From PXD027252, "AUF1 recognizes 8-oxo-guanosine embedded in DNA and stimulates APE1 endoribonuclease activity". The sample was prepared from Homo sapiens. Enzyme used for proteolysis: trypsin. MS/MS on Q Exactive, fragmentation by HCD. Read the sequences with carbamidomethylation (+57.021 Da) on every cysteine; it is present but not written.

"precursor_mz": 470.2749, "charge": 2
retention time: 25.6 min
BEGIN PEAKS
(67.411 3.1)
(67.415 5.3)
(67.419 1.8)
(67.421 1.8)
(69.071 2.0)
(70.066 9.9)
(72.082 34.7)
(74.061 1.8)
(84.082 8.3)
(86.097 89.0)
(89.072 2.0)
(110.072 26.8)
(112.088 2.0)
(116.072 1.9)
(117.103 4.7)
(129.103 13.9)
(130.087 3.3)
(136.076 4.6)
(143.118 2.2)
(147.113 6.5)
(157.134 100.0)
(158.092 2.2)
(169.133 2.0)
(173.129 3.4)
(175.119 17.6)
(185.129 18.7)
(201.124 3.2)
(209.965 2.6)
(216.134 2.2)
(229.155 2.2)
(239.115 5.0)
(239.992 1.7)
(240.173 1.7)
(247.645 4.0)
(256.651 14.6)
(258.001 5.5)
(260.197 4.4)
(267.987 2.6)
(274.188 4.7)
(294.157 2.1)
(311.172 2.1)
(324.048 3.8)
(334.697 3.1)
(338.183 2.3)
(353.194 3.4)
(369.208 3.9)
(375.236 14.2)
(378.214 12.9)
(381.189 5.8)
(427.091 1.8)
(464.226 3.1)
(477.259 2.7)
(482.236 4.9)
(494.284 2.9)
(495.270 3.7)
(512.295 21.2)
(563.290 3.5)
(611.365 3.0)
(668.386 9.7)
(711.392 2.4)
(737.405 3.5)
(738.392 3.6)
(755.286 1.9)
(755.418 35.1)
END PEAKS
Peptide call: AISGVHTVR, 99%
Mods: none
Molecular formula: C40H70N14O12
Calculated mass: 938.5298 Da
Explained intensity: 79%
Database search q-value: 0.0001
Stretches of unproven order: A1-I2
Matched peaks:
157.134	a2
86.097	imm L/I
755.418	y7
72.082	imm V
110.072	imm H
512.295	y4
185.129	b2
175.119	y1
256.651	y4++
375.236	y3
378.214	y7++
668.386	y6
381.189	internal SGVH
239.115	internal HT
274.188	y2
247.645	y4-H2O++
369.208	y7-H2O++
495.270	y4-NH3
738.392	y7-NH3
737.405	y7-H2O
173.129	internal IS-CO
201.124	internal IS
334.697	y6++
611.365	y5
494.284	y4-H2O
338.183	internal VHT
158.092	y1-NH3
311.172	b4-H2O
294.157	internal GVH
112.088	imm R-NH3
74.061	imm T